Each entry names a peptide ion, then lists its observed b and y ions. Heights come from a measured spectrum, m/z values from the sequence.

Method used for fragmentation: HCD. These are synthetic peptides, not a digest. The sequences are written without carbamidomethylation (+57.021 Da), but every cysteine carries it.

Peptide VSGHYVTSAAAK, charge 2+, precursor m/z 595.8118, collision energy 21
147.1128 : 12 = y1
218.1499 : 23 = y2
289.1870 : 12 = y3
381.1881 : 49 = b4
474.2509 : 44 = y9(2+)
502.7616 : 100 = y10(2+)
544.2514 : 35 = b5
546.2776 : 79 = y11(2+)
548.3038 : 24 = y6
643.3198 : 24 = b6
647.3723 : 39 = y7
744.3675 : 13 = b7
810.4356 : 78 = y8
973.4738 : 23 = b10
1004.5160 : 16 = y10
1044.5109 : 24 = b11

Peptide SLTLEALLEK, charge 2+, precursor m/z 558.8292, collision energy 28
147.1128 : 6 = y1
201.1234 : 47 = b2
276.1554 : 6 = y2
302.1711 : 18 = b3
389.2395 : 8 = y3
408.2473 : 3 = y7(2+)
415.2551 : 1 = b4
458.7711 : 10 = y8(2+)
502.3235 : 6 = y4
515.3132 : 1 = y9(2+)
544.2977 : 1 = b5
573.3607 : 20 = y5
615.3348 : 1 = b6
702.4033 : 55 = y6
728.4189 : 1 = b7
815.4873 : 37 = y7
841.5029 : 1 = b8
916.5350 : 100 = y8
970.5455 : 1 = b9
1029.6190 : 1 = y9

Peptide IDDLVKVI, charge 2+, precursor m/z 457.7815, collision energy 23
132.1019 : 27 = y1
229.1183 : 74 = b2
231.1703 : 13 = y2
342.7000 : 1 = b6(2+)
343.7260 : 1 = y6(2+)
344.1452 : 41 = b3
359.2653 : 32 = y3
392.2342 : 7 = b7(2+)
458.3337 : 31 = y4
556.2977 : 14 = b5
571.4178 : 15 = y5
684.3926 : 9 = b6
686.4447 : 93 = y6
783.4611 : 43 = b7
801.4716 : 100 = y7

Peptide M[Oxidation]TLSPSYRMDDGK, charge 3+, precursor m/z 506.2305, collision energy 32
147.1128 : 31 = y1
204.1343 : 73 = y2
249.0903 : 15 = b2
319.1612 : 27 = y3
362.1744 : 9 = b3
486.2162 : 8 = y8(2+)
534.7426 : 100 = y9(2+)
578.2586 : 74 = y10(2+)
634.8006 : 26 = y11(2+)
685.3245 : 4 = y12(2+)
884.3931 : 3 = y7
971.4251 : 10 = y8
1068.4779 : 16 = y9
1155.5099 : 4 = y10

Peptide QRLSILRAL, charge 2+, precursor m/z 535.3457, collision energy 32
132.1019 : 48 = y1
203.1390 : 28 = y2
285.1670 : 32 = b2
434.2798 : 92 = b7(2+)
469.7983 : 34 = b8(2+)
472.3242 : 33 = y4
585.4083 : 28 = y5
598.3671 : 41 = b5
672.4403 : 85 = y6
711.4512 : 42 = b6
785.5244 : 100 = y7

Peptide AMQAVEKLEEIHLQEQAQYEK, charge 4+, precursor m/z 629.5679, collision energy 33
147.1128 : 26 = y1
203.0849 : 24 = b2
220.1130 : 1 = y3(2+)
276.1554 : 17 = y2
331.1435 : 18 = b3
402.1806 : 6 = b4
439.2187 : 29 = y3
567.2773 : 14 = y4
568.7828 : 2 = y9(2+)
629.3267 : 42 = y15(3+)
637.3122 : 33 = y10(2+)
638.3144 : 23 = y5
672.3409 : 6 = y16(3+)
690.3530 : 2 = b12(2+)
693.8542 : 21 = y11(2+)
705.3636 : 9 = y17(3+)
729.0427 : 27 = y18(3+)
758.3755 : 10 = y12(2+)
758.3865 : 10 = b7
766.3730 : 100 = y6
771.7289 : 12 = y19(3+)
810.9243 : 1 = b14(2+)
815.4091 : 8 = y20(3+)
822.8969 : 24 = y13(2+)
875.4456 : 3 = b15(2+)
879.4388 : 38 = y14(2+)
895.4156 : 24 = y7
939.4749 : 2 = b16(2+)
943.4863 : 15 = y15(2+)
1008.0076 : 15 = y16(2+)
1023.4742 : 31 = y8
1057.5419 : 9 = y17(2+)
1093.0604 : 3 = y18(2+)
1120.5544 : 4 = b19(2+)
1136.5582 : 28 = y9
1273.6172 : 14 = y10
1386.7012 : 3 = y11

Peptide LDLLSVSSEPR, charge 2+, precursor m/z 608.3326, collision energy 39
175.1190 : 57 = y1
229.1183 : 65 = b2
272.1717 : 82 = y2
342.2024 : 30 = b3
401.2143 : 5 = y3
488.2463 : 13 = y4
575.2784 : 47 = y5
674.3468 : 30 = y6
761.3788 : 100 = y7
874.4629 : 29 = y8
987.5469 : 14 = y9
1102.5739 : 8 = y10

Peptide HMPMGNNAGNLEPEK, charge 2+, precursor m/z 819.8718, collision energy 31
147.1128 : 8 = y1
269.1067 : 100 = b2
276.1554 : 4 = y2
373.2082 : 44 = y3
391.6573 : 1 = b7(2+)
502.2508 : 3 = y4
615.3348 : 1 = y5
685.8221 : 12 = y13(2+)
729.3777 : 1 = y6
751.3423 : 5 = y14(2+)
782.3073 : 1 = b7
786.3992 : 5 = y7
853.3444 : 3 = b8
857.4363 : 4 = y8
971.4792 : 4 = y9
1024.4087 : 4 = b10
1085.5222 : 1 = y10
1137.4928 : 3 = b11
1142.5437 : 8 = y11
1266.5354 : 12 = b12
1273.5841 : 4 = y12
1370.6368 : 56 = y13
1501.6774 : 2 = y14

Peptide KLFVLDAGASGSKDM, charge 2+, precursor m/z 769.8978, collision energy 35
150.0583 : 10 = y1
242.1863 : 66 = b2
265.0853 : 18 = y2
389.2547 : 71 = b3
393.1802 : 100 = y3
480.2122 : 42 = y4
488.3231 : 64 = b4
537.2337 : 55 = y5
601.4072 : 36 = b5
624.2657 : 85 = y6
695.3029 : 19 = y7
716.4341 : 28 = b6
752.3243 : 73 = y8
823.3615 : 92 = y9
844.4927 : 17 = b8
915.5298 : 20 = b9
938.3884 : 68 = y10
1002.5618 : 7 = b10
1051.4724 : 81 = y11
1146.6154 : 16 = b12
1150.5409 : 39 = y12
1297.6093 : 40 = y13
1410.6934 : 8 = y14

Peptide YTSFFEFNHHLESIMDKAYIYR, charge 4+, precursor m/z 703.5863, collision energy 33
175.1190 : 36 = y1
265.1183 : 67 = b2
310.1678 : 13 = y7(3+)
338.1823 : 11 = y2
407.2345 : 16 = y6(2+)
451.2664 : 20 = y3
530.2682 : 12 = y8(2+)
614.3297 : 77 = y4
630.3263 : 16 = y10(2+)
679.6719 : 29 = y16(3+)
685.3668 : 100 = y5
722.6861 : 18 = y17(3+)
751.3896 : 40 = y12(2+)
771.7089 : 75 = y18(3+)
813.4617 : 44 = y6
819.9191 : 44 = y13(2+)
820.7317 : 12 = y19(3+)
849.7424 : 88 = y20(3+)
883.4249 : 24 = y21(3+)
888.4485 : 41 = y14(2+)
928.4887 : 53 = y7
945.4700 : 29 = y15(2+)
1019.0042 : 20 = y16(2+)
1059.5292 : 51 = y8
1083.5255 : 23 = y17(2+)
1157.0597 : 20 = y18(2+)
1259.6453 : 18 = y10
1388.6879 : 14 = y11

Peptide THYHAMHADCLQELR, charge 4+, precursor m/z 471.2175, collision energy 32
175.1190 : 46 = y1
239.1139 : 55 = b2
288.2030 : 58 = y2
355.4837 : 23 = b9(3+)
402.1772 : 20 = b3
408.8273 : 8 = b10(3+)
417.2456 : 78 = y3
439.6899 : 37 = b7(2+)
475.2085 : 12 = b8(2+)
532.7220 : 100 = b9(2+)
539.2361 : 7 = b4
545.3042 : 90 = y4
610.2732 : 13 = b5
612.7373 : 64 = b10(2+)
658.3882 : 7 = y5
669.2794 : 6 = b11(2+)
741.3137 : 12 = b6
878.3726 : 4 = b7

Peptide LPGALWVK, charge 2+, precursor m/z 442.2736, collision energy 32
147.1128 : 9 = y1
211.1441 : 3 = b2
246.1812 : 4 = y2
268.1656 : 1 = b3
339.2027 : 7 = b4
385.7316 : 100 = y7(2+)
432.2605 : 5 = y3
452.2867 : 1 = b5
545.3446 : 3 = y4
616.3817 : 5 = y5
638.3661 : 1 = b6
673.4032 : 33 = y6
737.4344 : 1 = b7
770.4559 : 18 = y7

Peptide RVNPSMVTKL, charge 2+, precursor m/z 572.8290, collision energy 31
260.1969 : 39 = y2
277.6559 : 6 = b5(2+)
361.2445 : 16 = y3
370.2197 : 11 = b3
443.2342 : 13 = b8(2+)
554.3045 : 14 = b5
685.3450 : 55 = b6
784.4134 : 88 = b7
885.4611 : 100 = b8